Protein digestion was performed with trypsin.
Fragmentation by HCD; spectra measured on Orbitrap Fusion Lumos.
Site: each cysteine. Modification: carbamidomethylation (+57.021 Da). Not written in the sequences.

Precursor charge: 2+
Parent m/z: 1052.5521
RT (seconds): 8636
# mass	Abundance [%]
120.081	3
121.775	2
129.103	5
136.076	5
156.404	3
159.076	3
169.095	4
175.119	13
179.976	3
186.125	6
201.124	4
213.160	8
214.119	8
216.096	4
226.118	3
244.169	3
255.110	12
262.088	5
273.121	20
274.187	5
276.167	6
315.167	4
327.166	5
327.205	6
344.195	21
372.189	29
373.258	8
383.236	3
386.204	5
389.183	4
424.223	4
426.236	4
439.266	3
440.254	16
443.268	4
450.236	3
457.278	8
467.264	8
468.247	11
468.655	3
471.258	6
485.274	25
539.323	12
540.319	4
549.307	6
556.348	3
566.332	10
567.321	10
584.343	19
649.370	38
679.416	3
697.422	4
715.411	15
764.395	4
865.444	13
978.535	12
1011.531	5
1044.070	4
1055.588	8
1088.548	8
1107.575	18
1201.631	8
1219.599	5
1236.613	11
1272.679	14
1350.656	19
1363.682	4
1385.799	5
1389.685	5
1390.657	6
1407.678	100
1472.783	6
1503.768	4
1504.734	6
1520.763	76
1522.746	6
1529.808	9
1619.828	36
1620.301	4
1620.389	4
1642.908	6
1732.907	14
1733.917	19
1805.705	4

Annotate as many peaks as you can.
  175.119 y1
  274.187 y2
  373.258 y3
  649.370 y5
  764.395 y6
  865.444 y7
  978.535 y8
  1107.575 y9
  1236.613 y10
  1350.656 y11
  1407.678 y12
  1520.763 y13
  1619.828 y14
  1732.907 y15
  159.076 b2
  273.121 b3
  372.189 b4
  485.274 b5
  584.343 b6
  697.422 b7
  1219.599 y10-NH3
  1389.685 y12-H2O
  1390.657 y12-NH3
  255.110 b3-H2O
  467.264 b5-H2O
  468.247 b5-NH3
  566.332 b6-H2O
  567.321 b6-NH3
  679.416 b7-H2O
  344.195 a4
  457.278 a5
  556.348 a6
  186.125 internal-NV-CO
  213.160 internal-VL
  214.119 internal-NV
  315.167 internal-TNV
  327.205 internal-NVL
  120.081 imm F
  1733.917 y15 isotope

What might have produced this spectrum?
#1 GTNVLVIGNEELTDFEVVR, 99%

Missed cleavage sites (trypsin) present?
Zero.

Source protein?
Apyrase apy-1 (apy-1, Q19202), residues 267 to 285.

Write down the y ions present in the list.
y1, y2, y3, y5, y6, y7, y8, y9, y10, y11, y12, y13, y14 and y15.